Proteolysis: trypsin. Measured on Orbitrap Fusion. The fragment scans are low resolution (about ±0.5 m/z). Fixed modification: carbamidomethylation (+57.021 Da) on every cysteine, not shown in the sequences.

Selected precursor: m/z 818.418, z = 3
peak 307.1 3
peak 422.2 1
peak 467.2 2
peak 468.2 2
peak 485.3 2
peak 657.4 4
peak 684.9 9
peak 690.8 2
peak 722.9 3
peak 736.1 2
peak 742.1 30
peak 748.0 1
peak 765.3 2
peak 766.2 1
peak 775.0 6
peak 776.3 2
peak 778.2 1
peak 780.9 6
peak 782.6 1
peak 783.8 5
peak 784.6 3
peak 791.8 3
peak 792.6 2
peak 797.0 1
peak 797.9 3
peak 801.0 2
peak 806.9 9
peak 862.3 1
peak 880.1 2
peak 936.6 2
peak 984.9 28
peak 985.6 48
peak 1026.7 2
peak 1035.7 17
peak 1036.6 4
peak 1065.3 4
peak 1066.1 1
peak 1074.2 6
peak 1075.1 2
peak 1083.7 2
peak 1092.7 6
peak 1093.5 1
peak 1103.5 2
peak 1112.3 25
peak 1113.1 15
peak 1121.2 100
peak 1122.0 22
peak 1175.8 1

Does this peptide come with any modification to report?
No, none to report.

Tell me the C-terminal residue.
Lysine, K.

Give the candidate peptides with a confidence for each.
LVGNTPIQVDVTLLQSDTHDCK - almost certain, 99%

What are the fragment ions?
y(2) (307.1), b(5) (485.3), y(18)-H2O+++ (684.9), y(20)-H2O+++ or y(20)-NH3+++ (742.1), y(21)+++ (780.9), y(14)-H2O++ (806.9), y(15)++ (880.1), y(17)++ (984.9), y(18)++ (1035.7), b(20)++ (1074.2), y(19)++ (1092.7), y(20)-H2O++ (1112.3), y(20)++ (1121.2)

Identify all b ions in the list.
b5 and b20.

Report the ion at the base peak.
Assignment for m/z 1121.2: y(20)++, i.e. the last 20 residues (GNTPIQVDVTLLQSDTHDCK), charge 2+.

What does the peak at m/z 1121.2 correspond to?
The peak at m/z 1121.2 comes from y(20)++, that is, the last 20 residues (GNTPIQVDVTLLQSDTHDCK), charge 2+.

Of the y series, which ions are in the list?
y2, y15, y17, y18, y19, y20 and y21.